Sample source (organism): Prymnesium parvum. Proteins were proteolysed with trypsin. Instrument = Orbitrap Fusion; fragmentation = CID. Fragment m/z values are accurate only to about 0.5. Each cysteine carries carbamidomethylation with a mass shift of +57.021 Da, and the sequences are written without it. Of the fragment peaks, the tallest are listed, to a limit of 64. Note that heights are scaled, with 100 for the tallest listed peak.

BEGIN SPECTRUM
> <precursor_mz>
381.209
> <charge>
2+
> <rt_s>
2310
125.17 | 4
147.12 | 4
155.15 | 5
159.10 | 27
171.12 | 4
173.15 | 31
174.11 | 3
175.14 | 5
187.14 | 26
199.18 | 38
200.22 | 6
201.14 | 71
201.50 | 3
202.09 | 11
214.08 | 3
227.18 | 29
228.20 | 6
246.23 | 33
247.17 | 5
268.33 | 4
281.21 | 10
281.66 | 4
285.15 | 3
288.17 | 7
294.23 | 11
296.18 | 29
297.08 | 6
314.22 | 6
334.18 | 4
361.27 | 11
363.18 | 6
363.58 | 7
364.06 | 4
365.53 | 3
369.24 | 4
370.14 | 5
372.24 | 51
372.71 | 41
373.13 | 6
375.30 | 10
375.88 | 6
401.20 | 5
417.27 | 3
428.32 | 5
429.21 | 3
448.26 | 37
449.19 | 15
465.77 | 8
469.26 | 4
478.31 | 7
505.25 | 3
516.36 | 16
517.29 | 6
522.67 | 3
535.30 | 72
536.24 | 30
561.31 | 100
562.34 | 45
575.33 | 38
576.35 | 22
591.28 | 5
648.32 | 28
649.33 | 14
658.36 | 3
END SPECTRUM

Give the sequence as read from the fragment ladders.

The 2+ precursor at m/z 381.209 corresponds to a neutral mass of 760.403 Da.

For the y series, read from the C-terminus and start from water plus a proton (19.018):
y1 175.14: +156.12 = R
y2 246.23: +71.09 = A
y3 361.27: +115.04 = D
y4 448.26: +86.99 = S
y5 561.31: +113.05 = L/I
y6 648.32: +87.01 = S
Delta (MH+ - last y): 113.09 = L/I

b-ion ladder, read starting at the N-terminus, from a single proton (1.007):
b2 201.14: +200.13 = a gap consistent with A + E, or L/I + S, or T + V
b3 314.22: +113.08 = L/I
b4 401.20: +86.98 = S
b5 516.36: +115.16 = D
MH+ less water exceeds the last b ion by 227.04, corresponding to a gap consistent with A + R, or K/Q + V, or L/I + N

Peptide matched to the spectrum: LSLSDAR, computed mass 760.408 Da. Note that the steps do not separate L from I.

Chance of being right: 99%
Marked peaks:
| m/z | ion |
|---|---|
| 173.15 | a2 |
| 175.14 | y1 |
| 201.14 | b2 |
| 246.23 | y2 |
| 281.21 | y5^2 |
| 296.18 | b3-H2O |
| 314.22 | b3 |
| 361.27 | y3 |
| 372.24 | p-H2O^2 |
| 401.20 | b4 |
| 448.26 | y4 |
| 449.19 | y4 13C |
| 516.36 | b5 |
| 517.29 | b5 13C |
| 561.31 | y5 |
| 562.34 | y5 13C |
| 648.32 | y6 |
| 649.33 | y6 13C |